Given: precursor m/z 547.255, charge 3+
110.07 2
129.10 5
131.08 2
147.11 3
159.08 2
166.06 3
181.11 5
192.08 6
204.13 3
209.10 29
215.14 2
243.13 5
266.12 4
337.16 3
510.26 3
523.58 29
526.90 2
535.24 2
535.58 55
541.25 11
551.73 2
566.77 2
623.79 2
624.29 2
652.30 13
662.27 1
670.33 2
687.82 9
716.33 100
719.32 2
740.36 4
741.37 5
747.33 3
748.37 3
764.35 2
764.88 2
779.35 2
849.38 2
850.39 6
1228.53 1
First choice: AHGAGGGGPGRAGC(+57.02)C(+57.02)LGK
Confidence: very high
Other candidates: none
Modified residues: carbamidomethylation on C14 and carbamidomethylation on C15; Calculated mass: 1638.7467 Da; Bond coverage: 10 of 17
Annotation:
y1 147.11
y2 204.13
y11++ 566.77
y13++ 623.79
y14++ 652.30
y15++ 687.82
y16++ 716.33
y17+++ 523.58
b2 209.10
b3 266.12
b4 337.16
b10 719.32
b15++ 662.27
b17++ 747.33
y1-H2O 129.10
a2 181.11
precursor-H2O+++ 541.25
H immonium 110.07

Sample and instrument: Fragmentation was carried out by HCD. Source: synthetic peptides.